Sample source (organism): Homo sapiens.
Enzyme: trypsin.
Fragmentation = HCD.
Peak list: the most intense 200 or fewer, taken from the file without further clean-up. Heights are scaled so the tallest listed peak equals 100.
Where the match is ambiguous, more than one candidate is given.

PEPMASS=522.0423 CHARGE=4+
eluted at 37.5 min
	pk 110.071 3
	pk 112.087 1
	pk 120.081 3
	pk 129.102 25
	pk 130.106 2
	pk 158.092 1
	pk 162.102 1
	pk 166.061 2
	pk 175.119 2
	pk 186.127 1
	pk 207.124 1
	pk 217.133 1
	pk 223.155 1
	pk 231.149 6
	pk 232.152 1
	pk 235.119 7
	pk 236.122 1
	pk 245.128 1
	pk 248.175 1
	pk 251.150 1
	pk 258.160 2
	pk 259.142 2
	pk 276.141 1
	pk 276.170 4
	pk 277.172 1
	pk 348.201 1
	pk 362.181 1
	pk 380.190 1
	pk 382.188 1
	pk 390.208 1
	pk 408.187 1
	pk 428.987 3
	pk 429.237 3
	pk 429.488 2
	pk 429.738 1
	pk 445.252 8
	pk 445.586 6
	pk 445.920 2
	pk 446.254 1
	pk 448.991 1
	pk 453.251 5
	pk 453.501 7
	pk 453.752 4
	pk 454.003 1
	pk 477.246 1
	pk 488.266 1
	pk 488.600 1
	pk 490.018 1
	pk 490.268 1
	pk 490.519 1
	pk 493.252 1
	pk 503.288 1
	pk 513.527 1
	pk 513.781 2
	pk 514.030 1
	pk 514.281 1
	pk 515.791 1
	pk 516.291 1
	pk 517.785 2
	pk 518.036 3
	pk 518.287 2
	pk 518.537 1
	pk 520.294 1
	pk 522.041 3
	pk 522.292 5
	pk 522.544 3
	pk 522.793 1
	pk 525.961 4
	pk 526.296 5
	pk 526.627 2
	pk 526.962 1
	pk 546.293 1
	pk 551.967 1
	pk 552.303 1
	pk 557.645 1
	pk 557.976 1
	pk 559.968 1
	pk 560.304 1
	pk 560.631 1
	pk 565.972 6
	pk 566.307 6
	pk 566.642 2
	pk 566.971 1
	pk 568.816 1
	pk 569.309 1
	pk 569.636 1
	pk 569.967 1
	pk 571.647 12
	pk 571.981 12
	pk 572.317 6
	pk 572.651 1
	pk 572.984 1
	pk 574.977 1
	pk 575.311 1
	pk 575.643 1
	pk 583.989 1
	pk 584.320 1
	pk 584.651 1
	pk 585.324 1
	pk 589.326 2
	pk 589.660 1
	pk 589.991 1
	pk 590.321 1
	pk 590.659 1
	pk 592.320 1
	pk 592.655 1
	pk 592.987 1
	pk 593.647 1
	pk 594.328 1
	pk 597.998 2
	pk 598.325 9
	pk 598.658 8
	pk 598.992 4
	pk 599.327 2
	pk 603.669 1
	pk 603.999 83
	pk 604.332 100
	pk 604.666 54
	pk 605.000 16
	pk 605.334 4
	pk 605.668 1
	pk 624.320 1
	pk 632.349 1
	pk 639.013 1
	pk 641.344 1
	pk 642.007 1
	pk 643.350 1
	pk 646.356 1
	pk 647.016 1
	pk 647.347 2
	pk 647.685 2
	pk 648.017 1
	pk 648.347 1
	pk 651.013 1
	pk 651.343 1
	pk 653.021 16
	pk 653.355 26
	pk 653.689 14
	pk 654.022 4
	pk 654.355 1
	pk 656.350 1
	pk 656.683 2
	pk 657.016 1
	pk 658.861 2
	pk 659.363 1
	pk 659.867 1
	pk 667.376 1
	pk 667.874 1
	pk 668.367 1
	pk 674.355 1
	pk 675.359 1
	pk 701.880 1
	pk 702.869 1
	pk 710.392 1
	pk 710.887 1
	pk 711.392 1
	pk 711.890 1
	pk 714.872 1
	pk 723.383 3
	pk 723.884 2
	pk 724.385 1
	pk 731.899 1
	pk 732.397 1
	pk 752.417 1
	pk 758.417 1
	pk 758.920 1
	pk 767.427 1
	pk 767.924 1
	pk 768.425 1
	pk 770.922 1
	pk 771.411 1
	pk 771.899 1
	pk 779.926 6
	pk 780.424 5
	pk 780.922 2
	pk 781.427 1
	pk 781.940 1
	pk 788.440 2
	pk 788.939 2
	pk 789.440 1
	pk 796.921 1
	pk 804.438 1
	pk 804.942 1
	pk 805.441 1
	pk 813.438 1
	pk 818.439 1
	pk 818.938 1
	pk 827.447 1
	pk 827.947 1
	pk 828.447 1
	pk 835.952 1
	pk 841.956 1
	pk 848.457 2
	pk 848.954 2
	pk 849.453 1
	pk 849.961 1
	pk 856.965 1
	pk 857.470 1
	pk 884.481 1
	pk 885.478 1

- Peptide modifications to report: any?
  Nope.

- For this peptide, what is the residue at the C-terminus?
  Arginine, symbol R.

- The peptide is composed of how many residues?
  The peptide has 17 residues.

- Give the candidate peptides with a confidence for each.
  KFPHLEFRSIRGNLNTR 99%

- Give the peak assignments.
  110.07 immonium H, 112.09 immonium R-NH3, 120.08 immonium F, 158.09 y1-NH3, 175.12 y1, 207.12 internal PH-CO, 217.13 internal FP-CO, 223.16 internal HL-CO, 235.12 internal PH, 236.12 internal PH iso1, 245.13 internal FP, 248.18 a2, 251.15 internal HL, 258.16 b2-H2O, 259.14 b2-NH3, 276.17 b2, 277.17 b2 iso1, 348.20 internal PHL, 362.18 internal HLE-H2O, 380.19 internal HLE, 382.19 internal FPH, 390.21 y3, 428.99 y14⁴⁺, 429.24 y14⁴⁺ iso1, 429.49 y14⁴⁺ iso2, 429.74 y14⁴⁺ iso3, 445.25 y11³⁺, 445.59 y11³⁺ iso1, 445.92 y11³⁺ iso2, 446.25 y11³⁺ iso3, 453.25 y15⁴⁺, 453.50 y15⁴⁺ iso1, 453.75 y15⁴⁺ iso2, 454.00 y15⁴⁺ iso3, 477.25 internal PHLE, 488.27 y12³⁺, 488.60 y12³⁺ iso1, 490.02 y16⁴⁺, 490.27 y16⁴⁺ iso1, 490.52 y16⁴⁺ iso2, 493.25 b4-NH3, 503.29 y4, 515.79 y9²⁺, 516.29 y9²⁺ iso1, 517.79 precursor-NH3⁴⁺, 518.04 precursor-NH3⁴⁺ iso1, 518.29 precursor-NH3⁴⁺ iso2, 518.54 precursor-NH3⁴⁺ iso3, 522.04 precursor⁴⁺, 522.29 precursor⁴⁺ iso1, 522.54 precursor⁴⁺ iso2, 522.79 precursor⁴⁺ iso3, 525.96 y13³⁺, 526.30 y13³⁺ iso1, 526.63 y13³⁺ iso2, 526.96 y13³⁺ iso3, 571.65 y14³⁺, 571.98 y14³⁺ iso1, 572.32 y14³⁺ iso2, 572.65 y14³⁺ iso3, 585.32 y10-NH3²⁺, 604.00 b15³⁺, 604.33 b15³⁺ iso1, 604.67 b15³⁺ iso2, 605.00 b15³⁺ iso3, 653.02 y16³⁺, 653.36 y16³⁺ iso1, 653.69 y16³⁺ iso2, 654.02 y16³⁺ iso3, 656.35 y6-H2O, 658.86 y11-NH3²⁺, 659.36 y11-NH3²⁺ iso1, 659.87 y11-NH3²⁺ iso2, 667.38 y11²⁺, 667.87 y11²⁺ iso1, 674.36 y6, 675.36 y6 iso1, 723.38 y12-NH3²⁺, 723.88 y12-NH3²⁺ iso1, 724.39 y12-NH3²⁺ iso2, 731.90 y12²⁺, 779.93 y13-NH3²⁺, 780.42 y13-NH3²⁺ iso1, 780.92 y13-NH3²⁺ iso2, 781.43 y13-NH3²⁺ iso3, 788.44 y13²⁺, 788.94 y13²⁺ iso1, 789.44 y13²⁺ iso2, 813.44 y7-NH3, 848.46 y14-NH3²⁺, 848.95 y14-NH3²⁺ iso1, 849.45 y14-NH3²⁺ iso2, 849.96 y14-NH3²⁺ iso3, 856.97 y14²⁺, 857.47 y14²⁺ iso1